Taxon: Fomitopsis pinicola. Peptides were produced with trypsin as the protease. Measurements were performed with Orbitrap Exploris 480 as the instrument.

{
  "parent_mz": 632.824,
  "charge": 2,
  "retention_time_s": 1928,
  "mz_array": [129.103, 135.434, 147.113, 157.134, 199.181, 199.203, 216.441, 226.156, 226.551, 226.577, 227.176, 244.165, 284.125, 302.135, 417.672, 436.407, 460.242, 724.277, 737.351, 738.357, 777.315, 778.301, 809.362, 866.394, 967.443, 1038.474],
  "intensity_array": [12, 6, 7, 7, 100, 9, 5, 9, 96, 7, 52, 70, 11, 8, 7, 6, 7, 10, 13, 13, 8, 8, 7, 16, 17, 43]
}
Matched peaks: 147.11: y1 +K, 244.17: y2 +P, 460.24: y4 +TD, 737.35: y6 +YN, 866.39: y7 +E, 967.44: y8 +T, 1038.47: y9 +A, 227.18: b2 +LL, 129.10: y1-H2O, 226.16: y2-H2O, 199.18: a2, 284.13: int(ATE-H2O), 302.14: int(ATE)
Interpretation: LLATEYNTDPK (confidence 99%)
Elemental formula: C56H89N13O20; Theoretical neutral mass: 1263.6347 Da; Bond coverage: 7 of 10; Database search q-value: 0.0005; Protein: VHS domain-containing protein (FOMPIDRAFT_1023235, S8FJH0); Neutral mass: 1263.633 Da; Order not shown by the fragments: Y6-N7, T8-D9